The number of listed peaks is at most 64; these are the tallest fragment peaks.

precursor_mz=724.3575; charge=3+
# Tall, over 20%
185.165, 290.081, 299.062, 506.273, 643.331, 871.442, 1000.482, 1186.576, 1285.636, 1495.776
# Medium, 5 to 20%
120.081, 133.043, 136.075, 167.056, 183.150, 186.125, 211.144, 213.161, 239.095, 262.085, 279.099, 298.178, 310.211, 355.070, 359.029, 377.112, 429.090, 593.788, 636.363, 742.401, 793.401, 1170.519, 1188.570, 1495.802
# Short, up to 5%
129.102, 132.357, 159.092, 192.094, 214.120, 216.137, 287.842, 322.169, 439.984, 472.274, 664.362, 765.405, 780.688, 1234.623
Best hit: LVC(cam)ESSPLVWEEVHPFSR - near certain
Modified residues: carbamidomethylation on C3
Monoisotopic mass: 2170.0517 Da
Error: -0.5 ppm
Fragment annotation: imm. F 120.081, imm. C(cam) 133.043, imm. W 159.092, int(PL-28) 183.150, a2 185.165, int(PL) 211.144, b2 213.161, int(C(cam)E-28) 262.085, int(C(cam)E) 290.081, int(SPL) 298.178, int(PLV) 310.211, y5^2 322.169, int(C(cam)ES) 377.112, y4 506.273, y9^2 593.788, y5 643.331, y6 742.401, y7 871.442, y8 1000.482, y9 1186.576, y10 1285.636, y12 1495.776

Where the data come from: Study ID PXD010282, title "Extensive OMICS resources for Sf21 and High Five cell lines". The study covers Spodoptera frugiperda and Trichoplusia ni. The sample was digested using trypsin. Multiply charged fragments may be listed at their singly charged m/z, since the data were charge-deconvoluted.